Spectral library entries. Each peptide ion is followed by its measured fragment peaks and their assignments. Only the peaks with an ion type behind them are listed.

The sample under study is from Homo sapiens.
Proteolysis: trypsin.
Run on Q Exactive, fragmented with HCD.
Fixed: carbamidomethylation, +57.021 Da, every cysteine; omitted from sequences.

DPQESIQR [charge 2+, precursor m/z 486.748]
-----
70.0661|100.0 (imm. P)
84.0454|23.3 (imm. E-H2O)
86.0974|41.5 (imm. L/I)
88.0406|6.4 (a1)
101.0725|34.4 (imm. Q)
102.0562|14.1 (imm. E)
112.0881|7.7 (imm. R-NH3)
175.1199|28.0 (y1)
185.0939|30.1 (a2)
195.0795|12.6 (b2-H2O)
213.0896|16.7 (b2)
226.1217|12.1 (internal-PQ)
303.1816|16.9 (y2)
341.1469|6.0 (b3)
371.6989|11.2 (y6-H2O^2)
416.2660|10.0 (y3)
420.7181|9.1 (y7-NH3^2)
429.2379|17.7 (y7^2)
503.2999|26.8 (y4)
632.3467|41.8 (y5)
743.3790|15.1 (y6-NH3)
760.3992|31.0 (y6)
-----
P(correct): 99%

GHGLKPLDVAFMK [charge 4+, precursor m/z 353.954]
-----
110.0727|13.2 (imm. H)
120.0822|100.0 (imm. F)
129.1042|21.8 (y1-H2O)
130.0876|9.8 (y1-NH3)
147.1151|24.8 (y1)
195.0895|9.5 (b2)
252.1113|4.3 (b3)
278.1566|8.3 (y2)
409.7326|7.7 (b8^2)
425.2260|7.7 (y3)
475.2818|9.3 (b5-H2O)
496.2711|4.0 (y4)
-----
P(correct): 99%

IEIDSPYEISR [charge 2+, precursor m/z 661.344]
-----
102.0565|22.6 (imm. E)
136.0774|72.3 (imm. Y)
175.1209|21.8 (y1)
215.1416|85.2 (a2)
243.1368|100.0 (b2)
298.1435|37.9 (internal-IDS-H2O)
316.1551|22.4 (internal-IDS)
764.4047|42.3 (y6)
851.4395|57.8 (y7)
966.4662|53.3 (y8)
1079.5485|57.8 (y9)
-----
P(correct): 99%